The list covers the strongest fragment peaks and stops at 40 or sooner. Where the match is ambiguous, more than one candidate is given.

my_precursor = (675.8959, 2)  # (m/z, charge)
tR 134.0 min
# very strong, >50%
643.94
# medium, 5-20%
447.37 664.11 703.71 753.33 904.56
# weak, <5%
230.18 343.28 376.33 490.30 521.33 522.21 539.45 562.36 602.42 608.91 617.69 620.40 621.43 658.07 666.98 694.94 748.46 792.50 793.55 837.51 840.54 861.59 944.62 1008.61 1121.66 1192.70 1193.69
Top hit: (tmt)-LM(ox)LWDAK(tmt) (good, 90%)
Formula: C57[13C]8H105N11[15N]2O15S
Monoisotopic mass: 1349.7783 Da
Precursor error: -0.8 ppm
Intensity explained: 15%
Bond coverage: 3 of 6
Protein match: E3 ubiquitin-protein ligase UBR1 (UBR1, Q8IWV7)
Protein positions: 355-361
Residues the ladder does not order: L1-W4
What each peak is: 376.33 -> y1, 447.37 -> y2, 562.36 -> y3, 904.56 -> b5, 666.98 -> p-H2O^2

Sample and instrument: The sample derives from Homo sapiens. Sample details: run type: fraction series; strain: Jurkat; material: cells; health: T-cell acute lymphoblastic leukemia cell line; time: 4 hours; tmt channels: vehicle (DMSO) x3, ALV1 1 µM, ALV2 1 µM; fraction: 17. Digestion protease: trypsin. MS2 spectra: CID, acquired on Orbitrap Fusion Lumos. The fragment scans are low resolution (about ±0.5 m/z).